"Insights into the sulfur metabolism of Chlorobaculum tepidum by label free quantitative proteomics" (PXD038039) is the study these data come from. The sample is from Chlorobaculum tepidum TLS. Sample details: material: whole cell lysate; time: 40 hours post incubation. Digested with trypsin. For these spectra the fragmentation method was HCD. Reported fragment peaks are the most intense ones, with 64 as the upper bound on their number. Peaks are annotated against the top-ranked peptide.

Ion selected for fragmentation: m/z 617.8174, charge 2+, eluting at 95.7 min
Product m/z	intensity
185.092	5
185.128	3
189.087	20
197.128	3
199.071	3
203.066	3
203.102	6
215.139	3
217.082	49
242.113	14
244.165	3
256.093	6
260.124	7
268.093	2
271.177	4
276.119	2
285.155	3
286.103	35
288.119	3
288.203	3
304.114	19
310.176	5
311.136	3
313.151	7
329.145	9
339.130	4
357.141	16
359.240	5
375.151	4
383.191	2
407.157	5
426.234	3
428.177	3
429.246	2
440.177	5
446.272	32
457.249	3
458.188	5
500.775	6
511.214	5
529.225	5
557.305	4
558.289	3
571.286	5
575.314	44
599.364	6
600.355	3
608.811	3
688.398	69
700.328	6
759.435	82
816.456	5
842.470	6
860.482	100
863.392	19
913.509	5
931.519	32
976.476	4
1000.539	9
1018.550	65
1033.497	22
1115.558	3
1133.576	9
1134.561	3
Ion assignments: 288.203 [y2]; 359.240 [y3]; 446.272 [y4]; 575.314 [y5]; 688.398 [y6]; 759.435 [y7]; 860.482 [y8]; 931.519 [y9]; 1018.550 [y10]; 1133.576 [y11]; 217.082 [b2]; 304.114 [b3]; 375.151 [b4]; 271.177 [y2-17]; 429.246 [y4-17]; 557.305 [y5-18]; 558.289 [y5-17]; 842.470 [y8-18]; 913.509 [y9-18]; 1000.539 [y10-18]; 500.775 [y10-18^2]; 1115.558 [y11-18]; 199.071 [b2-18]; 286.103 [b3-18]; 357.141 [b4-18]; 458.188 [b5-18]; 529.225 [b6-18]; 189.087 [a2]; 276.119 [a3]; 608.811 [precursor-18^2]; 185.128 [internal-AL]; 203.066 [internal-DS]; 288.119 [internal-ESA]
Top candidate: TDSATALESALR 0.99
Calculated mass: 1233.6201 Da; Mass error: +0.1 ppm; Intensity explained: 78%; Bond coverage: 10 of 11; Residues whose order the peaks leave open: L11-R12
Likely co-fragmented peptide: TTGLYENFYK, 2+, precursor 618.30. Ions: 203.102 [b2]; 260.124 [b3]; 310.176 [y2]; 571.286 [y4]; 700.328 [y5]; 863.392 [y6]; 976.476 [y7]; 1033.497 [y8]